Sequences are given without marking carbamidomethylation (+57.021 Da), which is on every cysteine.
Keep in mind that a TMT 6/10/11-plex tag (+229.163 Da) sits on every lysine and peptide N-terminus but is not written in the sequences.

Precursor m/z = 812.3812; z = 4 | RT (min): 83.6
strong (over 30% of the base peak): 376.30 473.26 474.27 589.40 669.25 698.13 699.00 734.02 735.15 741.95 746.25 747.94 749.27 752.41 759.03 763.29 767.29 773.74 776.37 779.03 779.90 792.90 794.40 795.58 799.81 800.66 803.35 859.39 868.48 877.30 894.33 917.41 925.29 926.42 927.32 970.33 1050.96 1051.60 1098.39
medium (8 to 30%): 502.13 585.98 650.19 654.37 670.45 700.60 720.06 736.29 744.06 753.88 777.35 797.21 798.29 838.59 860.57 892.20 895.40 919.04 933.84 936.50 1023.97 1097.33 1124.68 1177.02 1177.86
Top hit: GAFM[Oxidation]LEPEGMSPMEPAGVS[Phospho]PM[Oxidation]PGTQK
ID confidence: moderate, 75%
Observed mass: 3245.496 Da
Fragment annotation: [(894.33, "b6"), (926.42, "y15^2+"), (970.33, "y16^2+"), (925.29, "b15^2+"), (376.30, "y1"), (895.40, "b6 13C"), (585.98, "y8^2+"), (1177.02, "y20^2+")]

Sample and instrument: Biological source: Homo sapiens. The sample: strain: HEK293T; material: cells; extract: phosphopeptide enrichment (Fe-NTA); fraction: 6. Protein cleavage by trypsin. Fragment spectra were generated by CID and measured on Orbitrap Fusion Lumos. Fragment m/z values are accurate only to about 0.5.